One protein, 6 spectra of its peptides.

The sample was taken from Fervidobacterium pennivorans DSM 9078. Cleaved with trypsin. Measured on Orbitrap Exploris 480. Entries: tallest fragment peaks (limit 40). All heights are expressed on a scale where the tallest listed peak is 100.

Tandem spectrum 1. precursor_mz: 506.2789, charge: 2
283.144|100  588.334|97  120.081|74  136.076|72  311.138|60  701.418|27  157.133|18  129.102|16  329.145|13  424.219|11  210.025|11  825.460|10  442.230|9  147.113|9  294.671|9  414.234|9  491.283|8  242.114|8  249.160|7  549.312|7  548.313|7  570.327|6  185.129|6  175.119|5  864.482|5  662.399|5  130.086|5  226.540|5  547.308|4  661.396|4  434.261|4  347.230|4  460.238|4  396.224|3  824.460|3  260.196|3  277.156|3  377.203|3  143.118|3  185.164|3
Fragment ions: 120.08 = immonium F; 129.10 = y1-18; 130.09 = y1-17; 136.08 = immonium Y; 147.11 = y1; 242.11 = int PGS; 249.16 = int YI-28; 260.20 = y2; 277.16 = int YI; 283.14 = a2; 294.67 = y6^2+; 311.14 = b2; 329.15 = int PGSS; 347.23 = y3; 396.22 = a3; 424.22 = b3; 434.26 = y4; 442.23 = int PGSSI; 491.28 = y5; 570.33 = y6-18; 588.33 = y6; 701.42 = y7; 864.48 = y8
Match: FYIPGSSIK
Confidence: 0.99
Other candidates: none found

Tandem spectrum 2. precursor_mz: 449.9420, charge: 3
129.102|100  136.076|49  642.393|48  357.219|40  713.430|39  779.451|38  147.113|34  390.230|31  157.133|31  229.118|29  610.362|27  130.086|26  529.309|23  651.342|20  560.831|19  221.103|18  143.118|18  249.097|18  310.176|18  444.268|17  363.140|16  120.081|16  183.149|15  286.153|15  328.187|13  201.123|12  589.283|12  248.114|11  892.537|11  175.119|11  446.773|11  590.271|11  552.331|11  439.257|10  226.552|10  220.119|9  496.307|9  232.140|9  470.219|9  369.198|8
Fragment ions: 129.10 = y1-18; 130.09 = y1-17; 147.11 = y1; 201.12 = int VE-28; 229.12 = int VE; 286.15 = int ER; 310.18 = int VEV-18; 328.19 = int VEV; 390.23 = y6^2+; 439.26 = b4-17; 444.27 = precursor-17^3+; 446.77 = y7^2+; 496.31 = y8^2+; 529.31 = y4; 560.83 = y9^2+; 610.36 = y10^2+; 642.39 = y5; 779.45 = y6; 892.54 = y7
Match: KVEVIHLERPK
Confidence: 0.99
Other candidates: none found

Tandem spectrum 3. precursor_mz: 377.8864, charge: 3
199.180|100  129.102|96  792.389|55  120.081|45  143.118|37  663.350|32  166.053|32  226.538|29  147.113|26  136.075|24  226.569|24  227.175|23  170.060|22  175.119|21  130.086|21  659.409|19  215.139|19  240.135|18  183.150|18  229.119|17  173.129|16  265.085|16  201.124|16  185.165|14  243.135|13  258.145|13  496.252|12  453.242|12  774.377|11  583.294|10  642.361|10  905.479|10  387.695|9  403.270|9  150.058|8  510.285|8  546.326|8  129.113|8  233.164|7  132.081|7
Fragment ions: 129.10 = y1-18; 130.09 = y1-17; 147.11 = y1; 199.18 = a2; 227.18 = b2; 258.15 = y2-17; 387.70 = y6-18^2+; 403.27 = y3; 453.24 = y7^2+; 663.35 = y5; 774.38 = y6-18; 792.39 = y6; 905.48 = y7
Match: ILIEMEKQK
Confidence: 0.99
Other candidates: none found

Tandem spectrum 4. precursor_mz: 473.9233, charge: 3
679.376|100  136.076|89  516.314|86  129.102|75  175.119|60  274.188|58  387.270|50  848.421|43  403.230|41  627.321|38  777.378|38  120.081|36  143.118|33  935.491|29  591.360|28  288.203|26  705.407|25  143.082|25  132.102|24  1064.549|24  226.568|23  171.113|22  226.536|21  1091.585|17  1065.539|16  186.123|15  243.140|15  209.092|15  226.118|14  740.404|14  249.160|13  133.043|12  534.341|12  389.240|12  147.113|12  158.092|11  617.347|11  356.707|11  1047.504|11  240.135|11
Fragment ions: 120.08 = immonium F; 158.09 = y1-17; 175.12 = y1; 243.14 = b4^2+; 288.20 = y2; 387.27 = y3; 534.34 = y4; 591.36 = y5; 705.41 = y6; 935.49 = y8; 1047.50 = y9-17; 1064.55 = y9
Match: INKETENGFVLR
Confidence: 0.99
Other candidates: none found
Likely also present: VAC[Carbamidomethyl]DILEK/2 at m/z 474.25, with 147.11 = y1; 171.11 = b2; 389.24 = y3; 617.35 = y5; 777.38 = y6; 848.42 = y7

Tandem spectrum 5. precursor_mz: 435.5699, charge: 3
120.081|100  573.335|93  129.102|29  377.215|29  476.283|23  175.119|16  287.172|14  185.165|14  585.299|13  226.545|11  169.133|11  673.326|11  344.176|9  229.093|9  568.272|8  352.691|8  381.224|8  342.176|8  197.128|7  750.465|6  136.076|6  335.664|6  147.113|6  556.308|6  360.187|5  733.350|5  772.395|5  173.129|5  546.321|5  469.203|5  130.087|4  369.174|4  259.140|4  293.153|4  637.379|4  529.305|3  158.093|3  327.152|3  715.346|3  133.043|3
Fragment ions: 120.08 = immonium F; 158.09 = y1-17; 169.13 = int PV-28; 175.12 = y1; 197.13 = int PV; 229.09 = int NN; 259.14 = y2-17; 287.17 = y5^2+; 293.15 = b5^2+; 360.19 = y3-17; 377.22 = y3; 476.28 = y4; 556.31 = y5-17; 568.27 = b5-17; 573.34 = y5; 585.30 = b5; 715.35 = b6-17
Match: VKENNFPVTTR
Confidence: 0.99
Other candidates: none found

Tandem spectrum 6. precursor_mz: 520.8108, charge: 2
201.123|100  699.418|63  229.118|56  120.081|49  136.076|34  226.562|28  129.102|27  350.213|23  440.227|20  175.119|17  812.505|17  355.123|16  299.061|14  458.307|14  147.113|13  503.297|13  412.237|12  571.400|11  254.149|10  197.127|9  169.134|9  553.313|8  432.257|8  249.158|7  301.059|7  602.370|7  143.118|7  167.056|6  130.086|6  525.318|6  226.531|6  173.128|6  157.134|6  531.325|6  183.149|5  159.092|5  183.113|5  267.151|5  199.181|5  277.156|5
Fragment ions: 129.10 = y1-18; 130.09 = y1-17; 147.11 = y1; 159.09 = immonium W; 169.13 = int PV-28; 197.13 = int PV; 201.12 = a2; 229.12 = b2; 254.15 = int PVG; 350.21 = y6^2+; 440.23 = int PVGW; 503.30 = y4; 553.31 = int PVGWI; 602.37 = y5; 699.42 = y6; 812.51 = y7
Match: DILPVGWIK
Confidence: 0.99
Other candidates: none found

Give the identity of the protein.
CRISPR system Cms protein Csm5 (Ferpe_1550, H9UDM4).

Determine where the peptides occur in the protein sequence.
FYIPGSSIK (118-126), KVEVIHLERPK (194-204), ILIEMEKQK (273-281), INKETENGFVLR (303-314), VKENNFPVTTR (348-358), DILPVGWIK (368-376).

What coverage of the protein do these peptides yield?
Coverage 16% (61/381 residues).